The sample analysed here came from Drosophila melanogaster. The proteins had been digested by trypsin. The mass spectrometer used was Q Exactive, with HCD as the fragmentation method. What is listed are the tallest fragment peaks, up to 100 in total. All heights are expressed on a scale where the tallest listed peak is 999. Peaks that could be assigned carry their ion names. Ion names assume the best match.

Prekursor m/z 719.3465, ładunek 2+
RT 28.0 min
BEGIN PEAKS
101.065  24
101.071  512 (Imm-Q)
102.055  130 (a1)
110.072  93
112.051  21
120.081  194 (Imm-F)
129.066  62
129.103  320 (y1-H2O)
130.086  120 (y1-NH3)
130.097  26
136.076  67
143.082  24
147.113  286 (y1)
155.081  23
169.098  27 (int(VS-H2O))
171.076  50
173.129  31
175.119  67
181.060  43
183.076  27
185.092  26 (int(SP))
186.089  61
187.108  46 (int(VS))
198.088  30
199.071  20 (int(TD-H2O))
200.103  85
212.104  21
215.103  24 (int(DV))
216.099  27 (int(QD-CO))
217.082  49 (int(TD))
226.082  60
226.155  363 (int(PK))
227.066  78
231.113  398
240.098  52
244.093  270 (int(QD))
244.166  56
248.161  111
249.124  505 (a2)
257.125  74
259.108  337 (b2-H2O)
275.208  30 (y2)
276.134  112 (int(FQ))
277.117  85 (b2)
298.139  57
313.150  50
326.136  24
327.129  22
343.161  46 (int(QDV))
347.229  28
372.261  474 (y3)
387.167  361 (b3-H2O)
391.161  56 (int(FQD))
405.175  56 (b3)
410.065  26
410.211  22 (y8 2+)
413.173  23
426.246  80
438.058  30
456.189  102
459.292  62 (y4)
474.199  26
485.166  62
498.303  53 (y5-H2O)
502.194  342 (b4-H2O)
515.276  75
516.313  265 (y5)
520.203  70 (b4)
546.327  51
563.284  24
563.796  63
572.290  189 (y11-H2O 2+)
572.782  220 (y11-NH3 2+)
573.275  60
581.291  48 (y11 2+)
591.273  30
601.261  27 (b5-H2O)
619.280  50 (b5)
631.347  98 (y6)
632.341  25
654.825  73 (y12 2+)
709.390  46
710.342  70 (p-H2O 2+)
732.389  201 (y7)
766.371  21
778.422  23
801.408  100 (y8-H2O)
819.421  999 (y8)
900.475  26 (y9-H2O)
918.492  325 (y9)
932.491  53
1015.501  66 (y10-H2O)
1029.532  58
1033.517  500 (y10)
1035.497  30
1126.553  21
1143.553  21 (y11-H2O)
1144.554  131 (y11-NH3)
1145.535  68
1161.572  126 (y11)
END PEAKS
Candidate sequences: {"EFQDVSTDGSPKK": "99%"}
Calculated mass: 1436.6783 Da | Precursor mass error: +0.1 ppm | Cleavages seen: 12 of 12 | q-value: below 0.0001 | Neutral mass: 1436.678 Da | Order taken from the database: none